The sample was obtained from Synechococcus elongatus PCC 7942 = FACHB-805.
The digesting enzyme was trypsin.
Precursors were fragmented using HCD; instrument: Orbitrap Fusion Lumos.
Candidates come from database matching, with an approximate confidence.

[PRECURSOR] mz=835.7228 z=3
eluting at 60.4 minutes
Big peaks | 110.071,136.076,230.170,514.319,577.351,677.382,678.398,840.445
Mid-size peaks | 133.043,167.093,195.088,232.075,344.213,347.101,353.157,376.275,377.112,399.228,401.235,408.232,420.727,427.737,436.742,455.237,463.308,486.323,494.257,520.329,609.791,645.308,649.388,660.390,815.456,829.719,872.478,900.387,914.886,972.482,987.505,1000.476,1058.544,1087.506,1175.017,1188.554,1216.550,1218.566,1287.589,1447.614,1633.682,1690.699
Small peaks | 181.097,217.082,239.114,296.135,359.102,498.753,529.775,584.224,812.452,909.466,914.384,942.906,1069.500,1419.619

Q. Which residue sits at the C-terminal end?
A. Lysine, i.e. K.

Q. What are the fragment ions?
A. 110.07 imm H | 133.04 imm C(cam) | 136.08 imm Y | 167.09 internal GH-CO | 195.09 internal GH | 217.08 internal SE | 230.17 intact tag | 232.08 internal AC[Carbamidomethyl] | 239.11 internal HT | 296.14 internal GHT | 344.21 b1 | 347.10 internal C[Carbamidomethyl]AD | 353.16 internal GHTG | 359.10 internal C[Carbamidomethyl]SE-H2O | 376.28 y1 | 377.11 internal C[Carbamidomethyl]SE | 399.23 y6-H2O++ | 401.24 b2 | 408.23 y6++ | 427.74 y7-H2O++ | 436.74 y7++ | 463.31 y2 | 486.32 a3 | 494.26 y8++ | 514.32 b3 | 520.33 y3 | 529.78 y9++ | 577.35 y4 | 609.79 y10++ | 645.31 y11++ | 649.39 a4 | 660.39 y5-H2O | 677.38 b4 | 678.40 y5 | 812.45 a5 | 815.46 y6 | 829.72 parent-H2O+++ | 840.45 b5 | 872.48 y7 | 914.38 b14++ | 914.89 y15++ | 972.48 a6 | 987.51 y8 | 1000.48 b6 | 1058.54 y9 | 1069.50 b7-H2O | 1087.51 b7 | 1188.55 a8 | 1216.55 b8 | 1218.57 y10 | 1287.59 b9 | 1419.62 a10 | 1447.61 b10 | 1633.68 b12 | 1690.70 b13

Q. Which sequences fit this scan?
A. [TMT6plex]-NGLYYC[Carbamidomethyl]SEAC[Carbamidomethyl]ADGHTGGSK[TMT6plex]
Reliability: secure

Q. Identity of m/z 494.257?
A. The peak at m/z 494.257 belongs to y8++, i.e. the last 8 residues (DGHTGGSK), charge 2+.

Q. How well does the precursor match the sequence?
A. The m/z should be 835.7228 in theory, so the error is 0.0 ppm.

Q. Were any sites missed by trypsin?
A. The peptide contains none.